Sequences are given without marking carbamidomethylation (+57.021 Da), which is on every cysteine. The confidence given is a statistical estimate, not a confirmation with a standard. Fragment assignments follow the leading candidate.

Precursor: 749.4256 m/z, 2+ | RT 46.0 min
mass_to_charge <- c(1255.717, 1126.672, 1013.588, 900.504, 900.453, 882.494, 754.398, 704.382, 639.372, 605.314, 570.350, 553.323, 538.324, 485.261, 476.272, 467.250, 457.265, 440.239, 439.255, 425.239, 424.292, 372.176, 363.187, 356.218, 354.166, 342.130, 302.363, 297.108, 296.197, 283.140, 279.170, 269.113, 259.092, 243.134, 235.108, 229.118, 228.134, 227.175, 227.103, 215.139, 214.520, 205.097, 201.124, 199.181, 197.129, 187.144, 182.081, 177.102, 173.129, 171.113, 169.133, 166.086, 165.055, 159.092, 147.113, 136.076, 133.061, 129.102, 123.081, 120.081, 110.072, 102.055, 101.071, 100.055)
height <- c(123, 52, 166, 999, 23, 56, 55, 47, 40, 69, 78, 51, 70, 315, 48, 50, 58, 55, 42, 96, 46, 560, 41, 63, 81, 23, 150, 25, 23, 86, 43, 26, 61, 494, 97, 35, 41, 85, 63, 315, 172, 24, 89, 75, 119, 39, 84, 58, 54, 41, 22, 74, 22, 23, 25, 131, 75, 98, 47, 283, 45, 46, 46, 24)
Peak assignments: 147.113: y1 +K, 363.187: y3 +TD, 476.272: y4 +L, 605.314: y5 +E, 704.382: y6 +V, 900.504: y8 +PV, 1013.588: y9 +L, 1126.672: y10 +L, 1255.717: y11 +E, 243.134: b2 +IE, 372.176: b3 +E, 485.261: b4 +L, 129.102: y1-H2O, 882.494: y8-H2O, 354.166: b3-H2O, 467.250: b4-H2O, 215.139: a2, 457.265: a4, 169.133: internal PV-CO, 197.129: internal PV, 199.181: internal LL-CO, 201.124: internal VE-CO, 227.175: internal LL, 229.118: internal VE, 259.092: internal EE, 296.197: internal PVV, 356.218: internal ELL, 425.239: internal PVVE, 538.324: internal PVVEL, 639.372: internal PVVELT, 102.055: Imm-E
Peptide: IEELLPVVELTDK
Est. probability: 99%
Molecular formula: C68H116N14O23
Theoretical neutral mass: 1496.8338 Da
Precursor error: +1.9 ppm
Taxon: Legionella pneumophila
Residues whose order the peaks leave open: I1-E2, P6-V7, T11-D12

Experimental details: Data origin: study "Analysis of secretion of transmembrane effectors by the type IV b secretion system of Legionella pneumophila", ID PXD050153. The sample comes from Legionella pneumophila. Proteolysis was carried out with trypsin. Instrument: Q Exactive, HCD.